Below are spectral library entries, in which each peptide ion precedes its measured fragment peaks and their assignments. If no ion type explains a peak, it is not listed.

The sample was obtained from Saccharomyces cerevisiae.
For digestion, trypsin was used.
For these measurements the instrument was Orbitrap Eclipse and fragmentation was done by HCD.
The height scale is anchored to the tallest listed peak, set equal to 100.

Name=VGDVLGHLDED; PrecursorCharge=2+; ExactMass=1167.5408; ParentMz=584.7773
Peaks
	(157.097, 28) (b2)
	(245.077, 30) (y2-H2O)
	(272.123, 96) (b3)
	(308.170, 36) (int. LGH)
	(423.198, 22) (int. GHLD)
	(628.256, 18) (y5)
	(685.277, 61) (y6)
	(791.436, 19) (b8)
	(798.359, 74) (y7)
	(879.422, 25) (y8-H2O)
	(897.432, 25) (y8)
	(1012.451, 29) (y9)
	(1051.467, 20) (y10-H2O)
	(1069.475, 100) (y10)
Probability correct: 0.99

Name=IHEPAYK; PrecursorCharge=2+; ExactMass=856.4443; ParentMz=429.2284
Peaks
	(223.155, 9) (a2)
	(251.149, 49) (b2)
	(310.176, 28) (y2)
	(372.687, 100) (y6 2+)
	(380.191, 30) (b3)
	(420.222, 8) (prec-H2O 2+)
	(435.200, 9) (int. HEPA)
	(478.264, 56) (y4)
	(589.297, 34) (y5-H2O)
	(607.307, 22) (y5)
	(711.351, 9) (b6)
	(744.367, 15) (y6)
Probability correct: 0.98

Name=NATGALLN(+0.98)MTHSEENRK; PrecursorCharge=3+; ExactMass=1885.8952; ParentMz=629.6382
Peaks
	(158.092, 45) (a2)
	(186.086, 28) (b2)
	(230.113, 14) (int. ATG)
	(242.149, 14) (int. GAL)
	(287.133, 9) (b3)
	(398.163, 10) (b5-NH3)
	(450.217, 11) (y7 2+)
	(500.742, 14) (y8 2+)
	(566.263, 41) (y9 2+)
	(623.777, 72) (y10 2+)
	(680.318, 79) (y11 2+)
	(736.859, 50) (y12 2+)
	(762.366, 24) (y6)
	(763.378, 11) (y13-H2O 2+)
	(772.377, 28) (y13 2+)
	(791.879, 10) (y14-H2O 2+)
	(800.888, 80) (y14 2+)
	(842.399, 14) (y15-H2O 2+)
	(851.413, 100) (y15 2+)
	(1000.479, 22) (y8)
	(1246.541, 31) (y10)
Probability correct: 0.99

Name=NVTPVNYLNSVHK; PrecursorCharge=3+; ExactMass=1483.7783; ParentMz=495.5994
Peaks
	(169.096, 14) (int. SV-H2O)
	(169.133, 34) (int. PV-CO)
	(186.123, 100) (a2)
	(187.107, 21) (int. SV)
	(197.128, 30) (int. PV)
	(201.122, 16) (int. VT)
	(214.117, 25) (b2)
	(266.161, 16) (y2-H2O)
	(284.171, 33) (y2)
	(577.296, 16) (y10-NH3 2+)
	(584.315, 57) (y5)
	(585.818, 64) (y10 2+)
	(636.341, 41) (y11 2+)
	(697.392, 29) (y6)
	(788.404, 23) (b7)
	(974.493, 74) (y8)
Probability correct: 0.99

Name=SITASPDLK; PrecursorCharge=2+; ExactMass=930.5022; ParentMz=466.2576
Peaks
	(173.092, 4) (int. TA)
	(173.128, 100) (a2)
	(197.128, 3) (int. IT-H2O)
	(201.123, 16) (b2)
	(213.086, 4) (int. PD)
	(215.138, 3) (int. IT)
	(242.185, 3) (y2-H2O)
	(260.196, 24) (y2)
	(284.158, 3) (b3-H2O)
	(300.119, 5) (int. SPD)
	(302.171, 3) (b3)
	(326.169, 4) (int. PDL)
	(355.199, 2) (b4-H2O)
	(375.222, 2) (y3)
	(457.251, 3) (prec-H2O 2+)
	(472.275, 25) (y4)
	(541.294, 2) (y5-H2O)
	(559.307, 19) (y5)
	(612.329, 3) (y6-H2O)
	(630.343, 15) (y6)
	(731.391, 69) (y7)
Probability correct: 0.99